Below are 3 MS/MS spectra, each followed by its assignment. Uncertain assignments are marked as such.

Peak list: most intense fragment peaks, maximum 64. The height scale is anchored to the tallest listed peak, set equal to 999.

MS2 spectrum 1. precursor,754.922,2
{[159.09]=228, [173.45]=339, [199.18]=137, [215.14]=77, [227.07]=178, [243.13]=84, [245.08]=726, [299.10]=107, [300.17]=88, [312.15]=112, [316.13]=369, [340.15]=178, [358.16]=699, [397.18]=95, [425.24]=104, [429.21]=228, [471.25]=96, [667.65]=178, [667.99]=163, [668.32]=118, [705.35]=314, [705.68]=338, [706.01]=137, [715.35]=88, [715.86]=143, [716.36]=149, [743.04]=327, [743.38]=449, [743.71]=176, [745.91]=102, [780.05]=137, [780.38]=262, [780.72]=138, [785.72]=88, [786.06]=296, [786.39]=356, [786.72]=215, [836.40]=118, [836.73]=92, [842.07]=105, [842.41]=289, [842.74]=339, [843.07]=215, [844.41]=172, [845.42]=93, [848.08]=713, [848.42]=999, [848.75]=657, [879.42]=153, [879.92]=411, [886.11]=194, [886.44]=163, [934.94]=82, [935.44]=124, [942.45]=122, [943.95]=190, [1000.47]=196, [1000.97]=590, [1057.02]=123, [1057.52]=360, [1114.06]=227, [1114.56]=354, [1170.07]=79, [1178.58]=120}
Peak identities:
p-H2O++	745.91
y8+	942.45
Candidate: QIVLLFAVFDESK
Estimated probability: 0.60
Precursor neutral mass: 1507.829 Da

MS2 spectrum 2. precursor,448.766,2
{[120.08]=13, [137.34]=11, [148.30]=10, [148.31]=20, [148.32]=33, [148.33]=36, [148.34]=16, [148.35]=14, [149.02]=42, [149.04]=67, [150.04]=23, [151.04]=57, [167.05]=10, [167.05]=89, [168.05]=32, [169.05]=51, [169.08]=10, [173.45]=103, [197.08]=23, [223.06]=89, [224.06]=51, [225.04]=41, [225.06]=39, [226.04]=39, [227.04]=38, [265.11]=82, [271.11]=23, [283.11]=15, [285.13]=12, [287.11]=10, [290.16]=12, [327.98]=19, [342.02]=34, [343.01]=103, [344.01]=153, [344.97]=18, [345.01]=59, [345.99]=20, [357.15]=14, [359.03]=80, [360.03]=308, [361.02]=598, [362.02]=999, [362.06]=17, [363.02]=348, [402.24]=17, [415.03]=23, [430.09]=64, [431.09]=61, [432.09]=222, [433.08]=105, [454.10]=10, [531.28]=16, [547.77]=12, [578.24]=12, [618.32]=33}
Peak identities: no ion series assigned
Candidate: no confident match
Precursor neutral mass: 895.517 Da

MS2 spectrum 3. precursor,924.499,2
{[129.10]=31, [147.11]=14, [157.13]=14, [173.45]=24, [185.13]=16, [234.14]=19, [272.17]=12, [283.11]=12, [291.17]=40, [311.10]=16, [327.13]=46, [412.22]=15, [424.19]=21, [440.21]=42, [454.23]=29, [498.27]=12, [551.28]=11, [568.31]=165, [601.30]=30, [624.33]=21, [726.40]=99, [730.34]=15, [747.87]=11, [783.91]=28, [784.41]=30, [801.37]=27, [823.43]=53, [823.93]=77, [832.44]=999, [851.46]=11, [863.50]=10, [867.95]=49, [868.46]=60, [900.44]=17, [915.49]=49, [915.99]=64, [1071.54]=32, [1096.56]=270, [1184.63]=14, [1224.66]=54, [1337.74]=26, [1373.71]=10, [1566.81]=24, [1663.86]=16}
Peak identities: no ion series assigned
Candidate: no confident match
Precursor neutral mass: 1846.983 Da

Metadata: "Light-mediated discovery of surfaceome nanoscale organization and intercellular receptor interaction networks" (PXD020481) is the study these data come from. Development of LUX-MS, a light-triggered singlet oxygen generator proximity-labelling method for mapping cell surface protein interactions. These runs are the in vitro calibration experiment: SOG-coupled human transferrin was illuminated or kept in the dark, with or without biocytin-hydrazide, to find the light-induced amino acid modifications and their capture by hydrazide. The proteins were cleaved with trypsin. Precursors were fragmented using HCD.